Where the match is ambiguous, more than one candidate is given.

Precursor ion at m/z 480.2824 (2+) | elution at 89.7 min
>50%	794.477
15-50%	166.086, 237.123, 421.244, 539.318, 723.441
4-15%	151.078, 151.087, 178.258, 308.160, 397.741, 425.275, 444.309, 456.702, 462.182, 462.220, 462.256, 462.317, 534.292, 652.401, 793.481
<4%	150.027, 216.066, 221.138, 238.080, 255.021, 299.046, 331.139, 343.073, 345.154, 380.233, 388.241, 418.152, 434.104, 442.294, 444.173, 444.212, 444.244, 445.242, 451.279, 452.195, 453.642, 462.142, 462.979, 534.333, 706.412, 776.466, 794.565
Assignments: y1 = 166.086 | y2 = 237.123 | y3 = 308.160 | y4 = 421.244 | internal-PTLI = 425.275 | y5 = 534.333 | b5 = 539.318 | b6 = 652.401 | b7-NH3 = 706.412 | b7 = 723.441 | b8-H2O = 776.466 | b8 = 794.477
ID: NPTLILAAF, almost certain, 98%
Mods: none; Chemical formula: C46H74N10O12; Monoisotopic mass: 958.5488 Da; Mass error: +1.5 ppm; From protein: Procathepsin L (CTSL, P07711); Taxon: Homo sapiens; Residues whose order the peaks leave open: N1-L4

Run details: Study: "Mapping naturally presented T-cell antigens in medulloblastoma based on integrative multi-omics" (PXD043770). The specimen is from Homo sapiens. The peptides went into the measurement without being digested by a protease. Peptides were fragmented with CID and the spectra were recorded on Orbitrap Fusion Lumos.